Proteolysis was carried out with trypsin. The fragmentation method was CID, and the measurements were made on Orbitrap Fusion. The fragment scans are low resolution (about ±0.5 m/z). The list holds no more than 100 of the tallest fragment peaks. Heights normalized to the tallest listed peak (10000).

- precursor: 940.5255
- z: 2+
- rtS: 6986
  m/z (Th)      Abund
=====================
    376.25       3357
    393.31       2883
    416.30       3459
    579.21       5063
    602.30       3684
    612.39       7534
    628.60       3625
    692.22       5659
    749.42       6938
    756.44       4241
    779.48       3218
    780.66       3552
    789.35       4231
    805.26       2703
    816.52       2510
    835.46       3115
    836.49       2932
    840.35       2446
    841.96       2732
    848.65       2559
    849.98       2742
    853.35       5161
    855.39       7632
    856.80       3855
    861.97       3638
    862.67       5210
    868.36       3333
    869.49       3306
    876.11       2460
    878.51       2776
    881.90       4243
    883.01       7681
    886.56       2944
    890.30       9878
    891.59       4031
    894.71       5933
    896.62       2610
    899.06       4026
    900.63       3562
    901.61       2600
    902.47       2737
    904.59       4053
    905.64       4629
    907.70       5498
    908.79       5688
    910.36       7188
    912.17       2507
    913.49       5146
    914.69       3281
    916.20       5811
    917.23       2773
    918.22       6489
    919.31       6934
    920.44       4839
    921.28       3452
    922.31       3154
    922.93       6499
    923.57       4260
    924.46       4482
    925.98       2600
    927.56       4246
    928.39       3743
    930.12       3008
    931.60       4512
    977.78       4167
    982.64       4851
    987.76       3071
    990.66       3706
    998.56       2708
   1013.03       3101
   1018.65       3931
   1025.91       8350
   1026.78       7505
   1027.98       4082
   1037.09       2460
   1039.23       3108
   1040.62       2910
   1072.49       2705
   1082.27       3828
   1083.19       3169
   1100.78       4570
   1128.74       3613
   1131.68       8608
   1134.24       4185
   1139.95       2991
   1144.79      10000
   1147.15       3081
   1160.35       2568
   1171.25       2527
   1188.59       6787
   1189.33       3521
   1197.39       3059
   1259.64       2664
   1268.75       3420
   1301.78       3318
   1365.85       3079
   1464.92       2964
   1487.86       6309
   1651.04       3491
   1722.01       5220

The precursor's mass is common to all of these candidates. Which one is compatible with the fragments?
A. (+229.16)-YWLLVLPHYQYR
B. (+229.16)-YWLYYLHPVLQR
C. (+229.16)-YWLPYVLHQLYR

B; (+229.16)-YWLYYLHPVLQR.

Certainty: 99%
Marked peaks: y3 at 416.30, y5 at 612.39, y6 at 749.42, y7 at 862.67, y9 at 1188.59, y10 at 1301.78, y11 at 1487.86, b1 at 393.31, b2 at 579.21, b3 at 692.22, b4 at 855.39, b5 at 1018.65, b6 at 1131.68, b7 at 1268.75, b8 at 1365.85, b9 at 1464.92, parent-18(2+) at 931.60